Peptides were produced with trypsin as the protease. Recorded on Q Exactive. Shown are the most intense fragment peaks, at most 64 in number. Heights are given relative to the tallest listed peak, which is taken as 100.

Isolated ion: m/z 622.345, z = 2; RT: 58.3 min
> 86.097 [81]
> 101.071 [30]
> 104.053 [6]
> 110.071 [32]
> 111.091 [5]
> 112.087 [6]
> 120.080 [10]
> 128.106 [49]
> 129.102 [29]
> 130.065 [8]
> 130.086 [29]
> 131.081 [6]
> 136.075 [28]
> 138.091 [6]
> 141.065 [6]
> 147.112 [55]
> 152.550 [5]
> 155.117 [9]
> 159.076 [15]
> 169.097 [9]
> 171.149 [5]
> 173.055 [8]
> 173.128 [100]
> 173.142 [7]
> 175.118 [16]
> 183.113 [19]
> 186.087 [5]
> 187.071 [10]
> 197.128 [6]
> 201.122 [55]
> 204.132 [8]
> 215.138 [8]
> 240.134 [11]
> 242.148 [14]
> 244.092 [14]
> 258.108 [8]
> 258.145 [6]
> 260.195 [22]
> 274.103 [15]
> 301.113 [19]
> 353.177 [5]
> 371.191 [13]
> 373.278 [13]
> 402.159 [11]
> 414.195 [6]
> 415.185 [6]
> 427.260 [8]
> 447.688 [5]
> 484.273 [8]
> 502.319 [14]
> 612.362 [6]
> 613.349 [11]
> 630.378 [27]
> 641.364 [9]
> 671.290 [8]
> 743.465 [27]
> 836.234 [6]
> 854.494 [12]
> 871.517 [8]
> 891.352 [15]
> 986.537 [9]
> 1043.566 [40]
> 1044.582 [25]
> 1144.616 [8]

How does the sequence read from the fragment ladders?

Converting the precursor at m/z 622.345 (2+) to neutral mass gives 1242.675 Da.

y series, reading in from the C-terminus, initial value water plus a proton (19.018):
y1 147.112: +128.094 = K
y2 260.195: +113.083 = L/I
y3 373.278: +113.083 = L/I
y4 502.319: +129.041 = E
y5 630.378: +128.059 = Q
y6 743.465: +113.087 = L/I
y7 871.517: +128.052 = Q
y8 986.537: +115.020 = D
y9 1043.566: +57.029 = G
y10 1144.616: +101.050 = T
Step from the last y ion to MH+: 99.07 = V

Reading the b ions from the N-terminus, with a proton (1.007) as the start:
b2 201.122: +200.115 = a gap that fits L/I + S, or T + V (order open)
b3 258.145: +57.023 = G

The peptide VTGDQLQEILK is the match, with a theoretical mass of 1242.682 Da. The steps do not tell L from I, so the letters chosen there are not shown by the ladders.

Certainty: confident
Identified fragments: y1 (147.112); y2 (260.195); y3 (373.278); y4 (502.319); y5 (630.378); y6 (743.465); y7 (871.517); y8 (986.537); y9 (1043.566); y10 (1144.616); b2 (201.122); b3 (258.145); y1-H2O (129.102); y1-NH3 (130.086); y5-H2O (612.362); y7-NH3 (854.494); y7-H2O++ (427.260); b2-H2O (183.113); b3-H2O (240.134); a2 (173.128); internal TG-CO (131.081); internal TG-H2O (141.065); internal TG (159.076); internal GD (173.055); internal QL (242.148); internal DQ (244.092); internal QE (258.108); internal TGD (274.103); internal GDQ (301.113); internal LQE-H2O (353.177); internal LQE (371.191); internal TGDQ (402.159); internal GDQL (414.195); internal LQEI (484.273); imm L/I (86.097); imm Q (101.071)